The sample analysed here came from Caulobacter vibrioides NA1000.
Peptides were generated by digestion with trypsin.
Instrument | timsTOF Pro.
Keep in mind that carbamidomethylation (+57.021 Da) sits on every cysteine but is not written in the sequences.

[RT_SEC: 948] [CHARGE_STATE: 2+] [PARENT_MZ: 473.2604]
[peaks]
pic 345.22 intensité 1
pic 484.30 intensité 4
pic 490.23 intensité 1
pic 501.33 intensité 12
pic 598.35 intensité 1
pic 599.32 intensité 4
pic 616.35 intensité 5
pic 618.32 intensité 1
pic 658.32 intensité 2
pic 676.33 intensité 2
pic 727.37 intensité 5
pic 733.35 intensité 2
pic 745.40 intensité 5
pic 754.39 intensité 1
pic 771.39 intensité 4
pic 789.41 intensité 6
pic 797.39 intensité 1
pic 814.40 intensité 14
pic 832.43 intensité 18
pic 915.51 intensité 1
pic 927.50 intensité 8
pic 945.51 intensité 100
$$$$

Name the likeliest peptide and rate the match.
1. ISEDGLRR (0.99)

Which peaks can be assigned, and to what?
484.30 (y4-17) | 501.33 (y4) | 598.35 (y5-18) | 599.32 (y5-17) | 616.35 (y5) | 745.40 (y6) | 771.39 (b7) | 832.43 (y7) | 945.51 (parent)

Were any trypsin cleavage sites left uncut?
1 skipped, after R7.

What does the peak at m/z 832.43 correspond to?
m/z 832.43 represents y7, namely the last 7 residues (SEDGLRR), charge 1+.

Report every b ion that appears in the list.
b7.

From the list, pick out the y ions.
y4, y5, y6 and y7.